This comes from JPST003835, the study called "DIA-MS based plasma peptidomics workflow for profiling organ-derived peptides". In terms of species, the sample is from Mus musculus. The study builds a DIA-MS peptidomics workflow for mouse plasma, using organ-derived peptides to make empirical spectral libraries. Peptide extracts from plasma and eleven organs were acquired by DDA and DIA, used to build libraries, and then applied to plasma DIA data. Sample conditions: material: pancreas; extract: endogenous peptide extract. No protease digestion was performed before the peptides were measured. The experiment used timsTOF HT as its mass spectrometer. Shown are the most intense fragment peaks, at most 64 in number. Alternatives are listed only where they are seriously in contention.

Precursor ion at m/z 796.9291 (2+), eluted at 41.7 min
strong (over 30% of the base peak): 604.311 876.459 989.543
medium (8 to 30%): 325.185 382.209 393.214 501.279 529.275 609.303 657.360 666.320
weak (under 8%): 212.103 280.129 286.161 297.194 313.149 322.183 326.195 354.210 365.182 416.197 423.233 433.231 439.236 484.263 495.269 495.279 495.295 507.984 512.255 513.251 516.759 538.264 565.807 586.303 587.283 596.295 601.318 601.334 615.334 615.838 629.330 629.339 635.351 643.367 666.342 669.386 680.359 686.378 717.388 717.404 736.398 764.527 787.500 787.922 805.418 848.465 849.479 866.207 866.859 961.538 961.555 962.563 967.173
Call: AIHTDAGPIIPNLGFG [secure]
Molecular formula: C73H113N19O21
Mass error: +4.9 ppm
Explained intensity: 71%
Protein match: Pancreatic triacylglycerol lipase (Pnlip, Q6P8U6)
Observed mass: 1591.844 Da
Order not fixed by the main ion series: A1-H3, P8-I9, P11-N12, G14-G16
Peaks accounted for: 212.103 -> internal PN | 280.129 -> y3 | 322.183 -> b3 | 325.185 -> internal IPN | 382.209 -> internal PNLG | 393.214 -> y4 | 423.233 -> b4 | 495.279 -> b10^2+ | 529.275 -> internal PNLGF | 538.264 -> b5 | 587.283 -> y6-NH3 | 604.311 -> y6 | 609.303 -> b6 | 657.360 -> b13^2+ | 666.320 -> b7 | 717.388 -> y7 | 787.922 -> parent-H2O^2+ | 848.465 -> a9 | 876.459 -> b9 | 989.543 -> b10